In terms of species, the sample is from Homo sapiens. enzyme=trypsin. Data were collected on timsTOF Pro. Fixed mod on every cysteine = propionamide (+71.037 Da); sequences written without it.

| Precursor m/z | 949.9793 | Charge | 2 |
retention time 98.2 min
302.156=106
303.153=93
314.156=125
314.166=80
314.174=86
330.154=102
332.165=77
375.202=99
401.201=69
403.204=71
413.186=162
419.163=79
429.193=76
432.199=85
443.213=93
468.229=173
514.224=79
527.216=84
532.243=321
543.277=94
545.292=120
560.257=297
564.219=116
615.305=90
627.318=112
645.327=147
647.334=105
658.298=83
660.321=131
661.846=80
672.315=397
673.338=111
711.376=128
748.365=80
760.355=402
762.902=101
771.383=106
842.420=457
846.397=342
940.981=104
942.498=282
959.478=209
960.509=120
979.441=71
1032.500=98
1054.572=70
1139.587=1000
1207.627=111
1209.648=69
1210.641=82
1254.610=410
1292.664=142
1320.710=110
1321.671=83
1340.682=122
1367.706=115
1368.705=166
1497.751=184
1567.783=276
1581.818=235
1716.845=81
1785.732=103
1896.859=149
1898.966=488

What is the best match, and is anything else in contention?
MSIAELDPSIAVGFFCK
ID confidence: high

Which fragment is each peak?
314.156 = b3-H2O, 314.174 = internal IAE, 332.165 = b3, 375.202 = internal AVGF, 401.201 = internal SIAE, 403.204 = b4, 468.229 = y3, 514.224 = b5-H2O, 532.243 = b5, 615.305 = y4, 627.318 = b6-H2O, 645.327 = b6, 672.315 = y5, 760.355 = b7, 771.383 = y6, 842.420 = y7, 940.981 = prec-H2O²⁺, 1139.587 = y10, 1254.610 = y11, 1367.706 = y12, 1368.705 = y12 13C, 1567.783 = y14

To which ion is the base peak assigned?
m/z 1139.587 is y10: the last 10 residues (PSIAVGFFCK), charge 1+.

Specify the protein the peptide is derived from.
Cysteine protease ATG4B (ATG4B, Q9Y4P1), residues 308 to 324.

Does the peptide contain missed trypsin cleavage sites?
Missed sites: 0.

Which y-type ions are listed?
y3, y4, y5, y6, y7, y10, y11, y12 and y14.